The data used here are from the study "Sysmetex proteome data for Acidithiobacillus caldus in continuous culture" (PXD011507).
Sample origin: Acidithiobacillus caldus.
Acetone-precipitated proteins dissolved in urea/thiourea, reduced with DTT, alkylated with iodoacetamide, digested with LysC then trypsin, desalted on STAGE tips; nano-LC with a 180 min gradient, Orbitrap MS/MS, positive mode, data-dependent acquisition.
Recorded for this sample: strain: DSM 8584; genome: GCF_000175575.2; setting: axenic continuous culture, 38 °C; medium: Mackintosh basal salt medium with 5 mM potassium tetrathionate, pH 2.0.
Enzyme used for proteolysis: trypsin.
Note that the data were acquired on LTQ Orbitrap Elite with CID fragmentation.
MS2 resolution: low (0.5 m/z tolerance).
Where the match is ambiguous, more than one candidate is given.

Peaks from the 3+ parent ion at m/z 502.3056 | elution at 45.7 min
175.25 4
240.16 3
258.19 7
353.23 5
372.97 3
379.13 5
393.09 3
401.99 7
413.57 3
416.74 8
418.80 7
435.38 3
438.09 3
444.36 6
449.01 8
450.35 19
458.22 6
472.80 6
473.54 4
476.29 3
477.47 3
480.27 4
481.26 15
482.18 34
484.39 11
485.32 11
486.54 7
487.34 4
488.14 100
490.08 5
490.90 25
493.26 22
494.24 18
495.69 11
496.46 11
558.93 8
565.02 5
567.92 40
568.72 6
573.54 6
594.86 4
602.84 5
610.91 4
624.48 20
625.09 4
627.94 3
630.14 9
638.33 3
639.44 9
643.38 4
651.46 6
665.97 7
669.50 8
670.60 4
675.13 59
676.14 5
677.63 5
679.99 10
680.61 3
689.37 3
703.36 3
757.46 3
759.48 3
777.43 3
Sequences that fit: {"(+43.01)-ITLHTARPGVVIGK": "80%", "anything else": "20%"}
Observed mass: 1503.895 Da
Interpreted peaks:
449.01	y9 2+
450.35	y13 3+
495.69	b9 2+
567.92	y11 2+
624.48	y12 2+
669.50	y7
670.60	y7 iso1
675.13	y13 2+
679.99	b13 2+